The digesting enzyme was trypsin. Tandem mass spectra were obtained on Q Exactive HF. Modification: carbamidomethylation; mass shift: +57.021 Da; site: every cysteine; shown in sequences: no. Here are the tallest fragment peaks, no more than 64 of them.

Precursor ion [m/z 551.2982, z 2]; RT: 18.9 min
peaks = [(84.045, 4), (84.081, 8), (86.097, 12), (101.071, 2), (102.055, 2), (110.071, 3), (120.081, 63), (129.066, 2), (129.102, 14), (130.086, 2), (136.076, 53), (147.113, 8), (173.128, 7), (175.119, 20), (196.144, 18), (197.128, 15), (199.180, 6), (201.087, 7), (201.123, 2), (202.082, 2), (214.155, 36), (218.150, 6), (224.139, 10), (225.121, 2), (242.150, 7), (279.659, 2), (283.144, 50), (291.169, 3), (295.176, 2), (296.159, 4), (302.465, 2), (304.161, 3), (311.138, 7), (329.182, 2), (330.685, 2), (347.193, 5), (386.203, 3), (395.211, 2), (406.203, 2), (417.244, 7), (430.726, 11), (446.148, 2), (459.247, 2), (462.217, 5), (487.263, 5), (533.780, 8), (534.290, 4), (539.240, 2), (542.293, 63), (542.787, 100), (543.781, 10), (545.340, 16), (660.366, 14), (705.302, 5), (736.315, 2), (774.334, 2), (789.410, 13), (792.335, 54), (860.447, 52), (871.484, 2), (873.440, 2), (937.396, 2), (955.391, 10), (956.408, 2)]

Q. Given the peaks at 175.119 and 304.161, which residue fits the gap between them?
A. A residue mass of 129.043, that of glutamate (E), matches the observed gap of 129.042.

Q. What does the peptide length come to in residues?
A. The peptide is 9 residues long.

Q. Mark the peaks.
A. 175.12 is y1 | 304.16 is y2 | 417.24 is y3 | 545.34 is y4 | 660.37 is y5 | 330.69 is y5^2 | 789.41 is y6 | 395.21 is y6^2 | 860.45 is y7 | 430.73 is y7^2 | 487.26 is y8^2 | 242.15 is b2 | 386.20 is y6-18^2 | 224.14 is b2-18 | 225.12 is b2-17 | 295.18 is b3-18 | 296.16 is b3-17 | 539.24 is b5-18 | 101.07 is a1 | 214.16 is a2 | 542.29 is precursor-18^2 | 542.79 is precursor-17^2 | 201.09 is internal-AE | 84.05 is imm E-18 | 84.08 is imm K-17 | 86.10 is imm L/I | 102.06 is imm E

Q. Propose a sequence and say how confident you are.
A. QIAEDKLER - 99%
Probably co-isolated: FYSNEDEAK (2+), giving 147.11 is y1 | 218.15 is y2 | 311.14 is b2 | 347.19 is y3 | 462.22 is y4 | 705.30 is y6 | 792.34 is y7